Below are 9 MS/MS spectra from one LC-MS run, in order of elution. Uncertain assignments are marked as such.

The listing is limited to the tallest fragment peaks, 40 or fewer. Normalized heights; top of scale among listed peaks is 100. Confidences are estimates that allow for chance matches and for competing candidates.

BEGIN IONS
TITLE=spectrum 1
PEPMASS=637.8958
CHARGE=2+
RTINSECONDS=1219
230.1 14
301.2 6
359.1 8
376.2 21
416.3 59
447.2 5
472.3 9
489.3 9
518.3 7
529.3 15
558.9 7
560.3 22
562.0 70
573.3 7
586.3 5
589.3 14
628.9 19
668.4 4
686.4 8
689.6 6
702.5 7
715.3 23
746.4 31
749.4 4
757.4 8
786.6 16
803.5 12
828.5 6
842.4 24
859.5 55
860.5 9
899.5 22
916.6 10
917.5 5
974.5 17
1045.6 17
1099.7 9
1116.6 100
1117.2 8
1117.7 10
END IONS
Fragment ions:
ion	m/z
y1 +K[TMT6plex]	376.2
y2 +L	489.3
y3 +A	560.3
y4 +E	689.6
y5 +G	746.4
y6 +I	859.5
y7 +D	974.5
b1 +[TMT6plex]-A	301.2
b2 +D	416.3
b3 +I	529.3
b4 +G	586.3
b5 +E	715.3
b7 +AL	899.5
y1-NH3	359.1
y2-NH3	472.3
precursor-H2O++	628.9
y6 iso1	860.5
Potential peptides:
1. [TMT6plex]-ADIGEALK[TMT6plex]	99%
Bond coverage: 7 of 7
Observed mass: 1273.777 Da

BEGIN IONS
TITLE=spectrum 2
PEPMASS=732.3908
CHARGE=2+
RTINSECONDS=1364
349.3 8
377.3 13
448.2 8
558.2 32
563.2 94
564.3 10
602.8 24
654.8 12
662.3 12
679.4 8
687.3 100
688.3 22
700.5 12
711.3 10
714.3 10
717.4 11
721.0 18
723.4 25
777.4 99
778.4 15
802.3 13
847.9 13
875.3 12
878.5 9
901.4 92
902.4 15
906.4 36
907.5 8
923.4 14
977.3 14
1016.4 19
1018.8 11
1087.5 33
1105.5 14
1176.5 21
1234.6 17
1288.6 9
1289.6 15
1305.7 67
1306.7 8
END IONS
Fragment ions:
ion	m/z
y5	558.2
y6 +E	687.3
y7 +D	802.3
y8 +V	901.4
y9 +D	1016.4
y10 +A	1087.5
b1 +[TMT6plex]-F	377.3
b2 +A	448.2
b3 +D	563.2
b4 +V	662.3
b5 +D	777.4
b6 +E	906.4
b7 +A	977.3
b8 +Q	1105.5
b9 +A	1176.5
b10 +L	1289.6
a1	349.3
precursor-H2O++	723.4
b3 iso1	564.3
y6 iso1	688.3
b5 iso1	778.4
y8 iso1	902.4
b6 iso1	907.5
Potential peptides:
1. [TMT6plex]-FADVDEAQALR	99%
Bond coverage: 10 of 10
Observed mass: 1462.767 Da

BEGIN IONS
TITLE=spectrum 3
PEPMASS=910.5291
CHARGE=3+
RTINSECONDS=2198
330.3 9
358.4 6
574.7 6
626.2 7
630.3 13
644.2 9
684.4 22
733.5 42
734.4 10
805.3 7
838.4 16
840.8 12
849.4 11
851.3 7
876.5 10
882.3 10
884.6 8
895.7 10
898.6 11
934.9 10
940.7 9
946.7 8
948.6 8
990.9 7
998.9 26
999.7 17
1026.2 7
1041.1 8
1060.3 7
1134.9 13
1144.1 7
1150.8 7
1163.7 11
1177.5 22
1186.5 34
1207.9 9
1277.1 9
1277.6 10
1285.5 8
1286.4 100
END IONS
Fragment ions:
ion	m/z
y4	733.5
y6++ +GK[TMT6plex]	574.7
y11++	840.8
y13++ +VT	940.7
y18++	1186.5
b6	849.4
b7 +V	948.6
b15++	998.9
a1	330.3
b18++ or y18-H2O++	1177.5
y4 iso1	734.4
Potential peptides:
1. [TMT6plex]-QAGYTVVTTSSEQGK[TMT6plex]PLFK[TMT6plex] as its M+1 isotope	65%
2. [TMT6plex]-QAGYTVVTTSSEQ[Deamidated]GK[TMT6plex]PLFK[TMT6plex]	25%
The extra dalton could be deamidation or an isotope peak.
Observed mass: 2728.565 Da (M+1 peak)

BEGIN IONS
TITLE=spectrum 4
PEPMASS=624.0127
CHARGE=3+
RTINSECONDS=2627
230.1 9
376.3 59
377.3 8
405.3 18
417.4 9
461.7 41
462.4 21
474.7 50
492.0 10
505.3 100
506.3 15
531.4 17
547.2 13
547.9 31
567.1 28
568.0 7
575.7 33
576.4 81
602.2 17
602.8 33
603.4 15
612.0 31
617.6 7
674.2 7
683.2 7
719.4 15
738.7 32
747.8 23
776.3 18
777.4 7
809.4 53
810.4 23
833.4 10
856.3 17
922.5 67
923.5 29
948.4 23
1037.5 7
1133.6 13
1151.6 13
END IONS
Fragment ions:
ion	m/z
y1 +K[TMT6plex]	376.3
y2 +E	505.3
y4 +VD	719.4
y5 +G	776.3
y6 +G	833.4
y6++	417.4
y7 +N[Deamidated]	948.4
y7++	474.7
y8++ +I	531.4
y9++ +A	567.1
b2 +[TMT6plex]-TM	462.4
b5 +LYA	809.4
b5++	405.3
b6 +I	922.5
b6++	461.7
b7 +N[Deamidated]	1037.5
b8++ +G	547.9
b9 +G	1151.6
b9++	576.4
b11++ +VD	683.2
b12++ +E	747.8
y3-NH3	603.4
b9-H2O	1133.6
b11-H2O++	674.2
b12-H2O++ or b4	738.7
y1 iso1	377.3
y2 iso1	506.3
y5 iso1	777.4
b5 iso1	810.4
b6 iso1	923.5
Potential peptides:
1. [TMT6plex]-TMLYAIN[Deamidated]GGVDEK[TMT6plex]	99%
Bond coverage: 9 of 12
Observed mass: 1869.016 Da

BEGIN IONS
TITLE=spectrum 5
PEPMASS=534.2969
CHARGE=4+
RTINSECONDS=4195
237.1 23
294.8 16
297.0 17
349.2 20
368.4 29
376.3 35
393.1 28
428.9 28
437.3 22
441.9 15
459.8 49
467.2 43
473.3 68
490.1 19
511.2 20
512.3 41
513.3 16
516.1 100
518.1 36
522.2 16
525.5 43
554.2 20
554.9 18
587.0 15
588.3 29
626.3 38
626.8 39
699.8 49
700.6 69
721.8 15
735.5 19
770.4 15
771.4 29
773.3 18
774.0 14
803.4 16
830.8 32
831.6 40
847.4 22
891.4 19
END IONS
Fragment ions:
ion	m/z
y1 +K[TMT6plex]	376.3
y2 +P	473.3
y3 +D	588.3
y3++	294.8
y4 +M[Oxidation]	735.5
y4++	368.4
y5++ +F	441.9
y12++	831.6
y12+++	554.9
b5++	428.9
b9++	626.8
b10++ +F	699.8
b11++ +M[Oxidation]	773.3
b12++ +D	830.8
Potential peptides:
1. [TMT6plex]-EIPMRPGQLFM[Oxidation]DPK[TMT6plex] as its M+1 isotope	99%
Bond coverage: 7 of 13
Observed mass: 2133.158 Da (M+1 peak)

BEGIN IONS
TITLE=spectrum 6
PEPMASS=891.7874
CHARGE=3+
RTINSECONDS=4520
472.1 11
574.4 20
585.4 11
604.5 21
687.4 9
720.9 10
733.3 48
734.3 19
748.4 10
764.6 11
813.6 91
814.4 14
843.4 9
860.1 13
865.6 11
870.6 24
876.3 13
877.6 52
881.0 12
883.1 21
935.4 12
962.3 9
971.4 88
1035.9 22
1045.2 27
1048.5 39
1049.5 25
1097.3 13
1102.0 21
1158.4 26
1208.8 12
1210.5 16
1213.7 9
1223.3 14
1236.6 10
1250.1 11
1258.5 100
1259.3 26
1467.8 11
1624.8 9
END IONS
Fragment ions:
ion	m/z
y6	733.3
y8 +SD	935.4
y9 +L	1048.5
y18++	1045.2
y19++ +I	1102.0
y20++ +L	1158.4
b2 +[TMT6plex]-EL	472.1
b3 +I	585.4
b4 +Y	748.4
b5 +Q	876.3
b12++	813.6
b15++ +LSD	971.4
b20++	1250.1
b16++ or y18-H2O++	1035.9
y6 iso1	734.3
y9 iso1	1049.5
Potential peptides:
1. [TMT6plex]-ELIYQPTLTEADLSDEQTVTR, carrying a sodium ion in place of a proton (+21.982 Da) at an undetermined site	40%
Observed mass: 2672.340 Da

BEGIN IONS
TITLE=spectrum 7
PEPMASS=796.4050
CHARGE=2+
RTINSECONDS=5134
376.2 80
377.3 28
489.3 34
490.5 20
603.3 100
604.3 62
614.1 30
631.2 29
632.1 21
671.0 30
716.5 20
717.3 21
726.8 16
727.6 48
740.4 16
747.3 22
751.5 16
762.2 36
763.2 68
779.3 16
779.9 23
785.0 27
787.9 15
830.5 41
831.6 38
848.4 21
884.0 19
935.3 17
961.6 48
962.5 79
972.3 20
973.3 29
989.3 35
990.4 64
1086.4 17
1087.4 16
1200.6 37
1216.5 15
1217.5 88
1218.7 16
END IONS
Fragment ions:
ion	m/z
y1 +K[TMT6plex]	376.2
y2 +I	489.3
y3 +N	603.3
y4 +L	716.5
y5 +N	830.5
y6 +M	961.6
b5	631.2
b6 +M	762.2
b8 +NL	989.3
b10 +NI	1216.5
b8-NH3	972.3
b9-NH3	1086.4
y1 iso1	377.3
Potential peptides:
1. DWDDVMNLNIK[TMT6plex]	99%
Bond coverage: 6 of 10
Observed mass: 1590.795 Da

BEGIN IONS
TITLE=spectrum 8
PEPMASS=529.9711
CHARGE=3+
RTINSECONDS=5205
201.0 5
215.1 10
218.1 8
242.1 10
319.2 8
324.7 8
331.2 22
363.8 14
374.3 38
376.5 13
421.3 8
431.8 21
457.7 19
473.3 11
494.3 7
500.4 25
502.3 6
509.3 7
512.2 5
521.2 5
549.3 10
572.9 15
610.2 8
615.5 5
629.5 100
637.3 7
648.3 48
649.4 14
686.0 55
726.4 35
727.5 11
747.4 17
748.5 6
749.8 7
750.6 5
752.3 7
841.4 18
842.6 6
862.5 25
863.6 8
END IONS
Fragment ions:
ion	m/z
y2 +QA	218.1
y3 +I	331.2
y7	726.4
y8 +D	841.4
b3 +[TMT6plex]-ATF	549.3
b4 +V	648.3
b5 +V	747.4
b6 +D	862.5
b6++	431.8
b9++ +PQG	572.9
b10++ +I	629.5
b11++ +I	686.0
b12++ +Q	749.8
y2-NH3	201.0
a2	374.3
b4 iso1	649.4
y7 iso1	727.5
b5 iso1	748.5
y8 iso1	842.6
b6 iso1	863.6
Potential peptides:
1. [TMT6plex]-ATFVVDPQGIIQA	99%
Bond coverage: 8 of 12
Observed mass: 1586.891 Da

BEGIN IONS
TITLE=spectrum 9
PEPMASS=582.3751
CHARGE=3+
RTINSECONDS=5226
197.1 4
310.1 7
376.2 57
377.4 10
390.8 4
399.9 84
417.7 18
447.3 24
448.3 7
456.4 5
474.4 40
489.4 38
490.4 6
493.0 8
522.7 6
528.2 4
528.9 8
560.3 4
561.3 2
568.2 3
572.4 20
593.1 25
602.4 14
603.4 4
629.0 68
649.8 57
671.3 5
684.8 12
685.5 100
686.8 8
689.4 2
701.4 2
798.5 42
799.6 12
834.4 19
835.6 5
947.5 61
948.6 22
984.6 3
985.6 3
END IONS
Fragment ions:
ion	m/z
y1 +K[TMT6plex]	376.2
y2 +I	489.4
y3 +L	602.4
y4 +V	701.4
y5 +P	798.5
y5++	399.9
y6++ +I	456.4
b4	671.3
b5 +Y	834.4
b5++	417.7
b6 +I	947.5
b6++	474.4
b7++ +P	522.7
b8++ +V	572.4
b9++ +L	629.0
b10++ +I	685.5
y5-H2O++	390.8
y7-H2O++	528.9
y1 iso1	377.4
y2 iso1	490.4
y3 iso1	603.4
y5 iso1	799.6
b6 iso1	948.6
Potential peptides:
1. [TMT6plex]-AEQIYIPVLIK[TMT6plex]	99%
Bond coverage: 7 of 10
Observed mass: 1744.103 Da

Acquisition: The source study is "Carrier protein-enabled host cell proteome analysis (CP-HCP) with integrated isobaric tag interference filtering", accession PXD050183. The sample was obtained from Escherichia coli. The study tests how a high-abundance recombinant protein (BSA) interferes with quantification of E. coli host cell proteins in TMT-multiplexed carrier-proteome experiments. It compares MS2 and MS3 (SPS with real-time search) acquisition methods and introduces an interference detection channel to flag co-isolation and co-fragmentation. Recorded for this sample: strain: DH5-alpha; material: cell lysate digest; medium: LB broth. Cleavage enzyme: trypsin. Mass spectrometer: Orbitrap Fusion. Fragmentation method: CID. Fragment tolerance: 0.5 m/z.